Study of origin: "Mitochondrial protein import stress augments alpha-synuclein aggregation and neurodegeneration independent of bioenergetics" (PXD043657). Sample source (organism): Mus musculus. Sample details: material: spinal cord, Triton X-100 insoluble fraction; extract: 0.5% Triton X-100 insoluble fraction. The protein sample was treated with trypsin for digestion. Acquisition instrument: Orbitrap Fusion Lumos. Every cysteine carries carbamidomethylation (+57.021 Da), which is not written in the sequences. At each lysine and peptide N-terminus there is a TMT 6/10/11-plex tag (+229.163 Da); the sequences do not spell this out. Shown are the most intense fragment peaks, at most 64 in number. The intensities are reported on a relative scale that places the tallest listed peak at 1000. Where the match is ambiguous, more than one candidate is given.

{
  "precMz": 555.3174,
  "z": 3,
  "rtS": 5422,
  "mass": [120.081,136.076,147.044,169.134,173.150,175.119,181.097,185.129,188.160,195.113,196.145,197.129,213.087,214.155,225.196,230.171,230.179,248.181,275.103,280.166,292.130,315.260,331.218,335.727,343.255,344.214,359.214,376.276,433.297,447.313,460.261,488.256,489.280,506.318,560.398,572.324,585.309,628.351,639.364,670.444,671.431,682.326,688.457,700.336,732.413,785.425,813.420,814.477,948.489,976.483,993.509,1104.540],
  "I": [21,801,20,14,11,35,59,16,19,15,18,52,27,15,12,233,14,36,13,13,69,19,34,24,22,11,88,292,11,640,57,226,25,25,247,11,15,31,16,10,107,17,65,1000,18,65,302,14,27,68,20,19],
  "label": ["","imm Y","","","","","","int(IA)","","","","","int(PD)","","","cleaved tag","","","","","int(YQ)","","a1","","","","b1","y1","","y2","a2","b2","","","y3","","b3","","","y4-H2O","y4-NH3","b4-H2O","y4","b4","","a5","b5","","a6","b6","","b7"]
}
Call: EEPDIYQIAK (99%)
Chemical formula: C70[13C]8H124N14[15N]2O23
Share of listed intensity explained: 88%
Bond coverage: 9 of 9
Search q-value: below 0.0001
Organism: Mus musculus
Observed mass: 1662.930 Da
Stretches of unproven order: none